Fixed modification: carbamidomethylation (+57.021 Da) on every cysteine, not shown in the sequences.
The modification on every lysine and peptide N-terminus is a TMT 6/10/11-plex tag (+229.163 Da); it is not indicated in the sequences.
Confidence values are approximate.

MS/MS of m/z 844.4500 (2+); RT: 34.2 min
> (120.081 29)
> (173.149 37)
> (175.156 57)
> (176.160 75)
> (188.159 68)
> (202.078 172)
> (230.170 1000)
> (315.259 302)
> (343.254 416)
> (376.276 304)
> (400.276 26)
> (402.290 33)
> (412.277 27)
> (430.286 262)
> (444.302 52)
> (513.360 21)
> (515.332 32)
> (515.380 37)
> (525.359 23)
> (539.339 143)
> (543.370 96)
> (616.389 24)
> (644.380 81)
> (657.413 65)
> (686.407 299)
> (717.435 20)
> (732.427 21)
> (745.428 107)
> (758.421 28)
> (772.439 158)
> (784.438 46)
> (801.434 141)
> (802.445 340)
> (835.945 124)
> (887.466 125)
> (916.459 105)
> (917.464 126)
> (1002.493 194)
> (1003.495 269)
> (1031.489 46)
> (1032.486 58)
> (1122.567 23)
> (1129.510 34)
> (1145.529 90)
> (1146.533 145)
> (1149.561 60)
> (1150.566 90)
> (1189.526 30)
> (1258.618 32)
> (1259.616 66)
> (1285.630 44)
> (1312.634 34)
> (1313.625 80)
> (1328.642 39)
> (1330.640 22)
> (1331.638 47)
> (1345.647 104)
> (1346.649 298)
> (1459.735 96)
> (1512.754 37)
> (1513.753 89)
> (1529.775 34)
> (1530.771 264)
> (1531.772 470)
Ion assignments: y1 at 376.276, y2 at 539.339, y3 at 686.407, y4 at 801.434, y5 at 916.459, y6 at 1031.489, y7 at 1145.529, y8 at 1258.618, y9 at 1345.647, b1 at 343.254, b2 at 430.286, b3 at 543.370, b4 at 657.413, b5 at 772.439, b6 at 887.466, b7 at 1002.493, b8 at 1149.561, b9 at 1312.634, b2-H2O at 412.277, b3-H2O at 525.359, a1 at 315.259, a2 at 402.290, a3 at 515.380, p-NH3++ at 835.945, Imm-F at 120.081, intact tag at 230.170, y6 iso1 at 1032.486
First choice: ISINDDDFYK
Posterior probability: 0.99
PTMs: only the fixed ones
Monoisotopic mass: 1686.8870 Da
Matched intensity: 55%
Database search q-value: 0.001
Precursor neutral mass: 1686.885 Da

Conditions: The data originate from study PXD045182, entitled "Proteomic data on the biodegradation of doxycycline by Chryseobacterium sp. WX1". Sample source (organism): Chryseobacterium sp. P567. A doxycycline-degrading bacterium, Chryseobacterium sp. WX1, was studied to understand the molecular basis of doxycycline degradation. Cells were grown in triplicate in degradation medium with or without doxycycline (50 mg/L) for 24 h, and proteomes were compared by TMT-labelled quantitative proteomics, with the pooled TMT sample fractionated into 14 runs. Recorded for this sample: strain: WX1; material: cells; time: 24 h; medium: doxycycline degradation medium. Proteolytic enzyme: trypsin. Mass spectrometer: Orbitrap Exploris 480. Fragmentation method: HCD.